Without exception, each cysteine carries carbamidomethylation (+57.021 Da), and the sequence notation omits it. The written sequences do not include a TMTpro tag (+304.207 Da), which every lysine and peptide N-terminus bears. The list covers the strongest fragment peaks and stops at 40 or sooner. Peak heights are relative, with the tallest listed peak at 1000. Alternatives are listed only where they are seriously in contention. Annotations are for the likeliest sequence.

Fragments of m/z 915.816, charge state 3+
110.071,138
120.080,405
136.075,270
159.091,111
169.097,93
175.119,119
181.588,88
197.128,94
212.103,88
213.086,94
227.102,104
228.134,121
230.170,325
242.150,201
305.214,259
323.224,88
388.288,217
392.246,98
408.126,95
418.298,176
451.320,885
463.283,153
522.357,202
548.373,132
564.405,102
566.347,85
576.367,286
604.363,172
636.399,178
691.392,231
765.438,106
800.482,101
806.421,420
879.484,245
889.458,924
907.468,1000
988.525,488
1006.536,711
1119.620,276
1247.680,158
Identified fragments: 451.320 (y1 +K), 522.357 (y2 +A), 636.399 (y3 +N), 765.438 (y4 +E), 879.484 (y5 +N), 392.246 (b1 +S), 463.283 (b2 +A), 576.367 (b3 +L), 691.392 (b4 +D), 806.421 (b5 +D), 907.468 (b6 +T), 1006.536 (b7 +V), 1119.620 (b8 +L), 1247.680 (b9 +Q), 889.458 (b6-H2O), 988.525 (b7-H2O), 548.373 (a3), 228.134 (int. QV), 242.150 (int. LQ), 408.126 (int. MEM[Oxidation]), 305.214 (tag ion)
Rank 1: SALDDTVLQVMEM[Oxidation]INENAK
Confidence: possible, 50%
Other possibilities: SALDDTVLQVM[Oxidation]EMINENAK, possible, 45%
Positional isomers that this scan does not fully resolve.
Precursor neutral mass: 2744.426 Da

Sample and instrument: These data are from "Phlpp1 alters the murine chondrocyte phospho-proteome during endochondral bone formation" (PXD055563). The sample is from Mus musculus. Sample details: material: chondrocytes; extract: total protein (unenriched); fraction: 05. The enzyme used for digestion was trypsin. What were the spectra measured on? Orbitrap Fusion Lumos.